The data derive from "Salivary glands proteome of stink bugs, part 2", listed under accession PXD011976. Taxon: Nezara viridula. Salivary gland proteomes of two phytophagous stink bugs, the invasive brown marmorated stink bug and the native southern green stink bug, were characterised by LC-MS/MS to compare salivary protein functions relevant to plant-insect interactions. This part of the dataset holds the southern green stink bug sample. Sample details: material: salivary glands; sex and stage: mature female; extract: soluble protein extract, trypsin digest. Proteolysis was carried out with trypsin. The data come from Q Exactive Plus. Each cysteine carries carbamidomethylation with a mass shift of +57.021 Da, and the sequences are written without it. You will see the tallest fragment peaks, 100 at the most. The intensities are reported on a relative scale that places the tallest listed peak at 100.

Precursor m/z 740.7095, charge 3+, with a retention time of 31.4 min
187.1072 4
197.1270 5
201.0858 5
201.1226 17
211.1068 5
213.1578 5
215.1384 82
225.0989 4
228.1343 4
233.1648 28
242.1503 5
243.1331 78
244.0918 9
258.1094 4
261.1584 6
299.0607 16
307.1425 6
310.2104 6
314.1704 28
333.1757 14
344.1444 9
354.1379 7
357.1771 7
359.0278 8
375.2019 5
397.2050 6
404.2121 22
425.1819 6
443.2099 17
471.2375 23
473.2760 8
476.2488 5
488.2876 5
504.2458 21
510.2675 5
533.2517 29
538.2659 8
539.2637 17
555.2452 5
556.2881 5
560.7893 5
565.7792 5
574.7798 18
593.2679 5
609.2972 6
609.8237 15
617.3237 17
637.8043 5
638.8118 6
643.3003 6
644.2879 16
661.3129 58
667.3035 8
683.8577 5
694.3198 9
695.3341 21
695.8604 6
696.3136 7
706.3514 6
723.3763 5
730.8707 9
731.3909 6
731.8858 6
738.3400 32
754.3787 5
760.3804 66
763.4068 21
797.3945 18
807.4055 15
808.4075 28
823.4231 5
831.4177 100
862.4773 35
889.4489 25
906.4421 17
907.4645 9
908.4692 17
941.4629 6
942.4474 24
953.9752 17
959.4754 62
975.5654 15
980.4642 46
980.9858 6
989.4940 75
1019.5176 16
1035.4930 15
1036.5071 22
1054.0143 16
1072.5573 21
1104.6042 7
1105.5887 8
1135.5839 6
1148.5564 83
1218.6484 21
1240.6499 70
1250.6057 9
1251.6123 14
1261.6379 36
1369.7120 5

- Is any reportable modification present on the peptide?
  No modification to report.

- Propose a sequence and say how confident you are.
  1. LEAELASHEPAIQAVQEAGEK	99%

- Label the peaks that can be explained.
  333.1757 (y3 +GEK) | 404.2121 (y4 +A) | 533.2517 (y5 +E) | 661.3129 (y6 +Q) | 760.3804 (y7 +V) | 831.4177 (y8 +A) | 959.4754 (y9 +Q) | 1072.5573 (y10 +I) | 1240.6499 (y12 +PA) | 797.3945 (y15 2+ +SHE) | 889.4489 (y17 2+ +LA) | 953.9752 (y18 2+ +E) | 989.4940 (y19 2+ +A) | 1054.0143 (y20 2+ +E) | 243.1331 (b2 +LE) | 314.1704 (b3 +A) | 443.2099 (b4 +E) | 980.4642 (b9) | 539.2637 (b10 2+ +P) | 1148.5564 (b11 +A) | 574.7798 (b11 2+) | 1261.6379 (b12 +I) | 730.8707 (b14 2+ +QA) | 643.3003 (y6-H2O) | 644.2879 (y6-NH3) | 941.4629 (y9-H2O) | 942.4474 (y9-NH3) | 471.2375 (y9-H2O 2+) | 980.9858 (y19-NH3 2+) | 565.7792 (b11-H2O 2+) | 215.1384 (a2) | 201.0858 (internal-EA) | 225.0989 (internal-SH) | 228.1343 (internal-VQ) | 242.1503 (internal-IQ) | 258.1094 (internal-QE) | 354.1379 (internal-SHE) | 357.1771 (internal-VQE)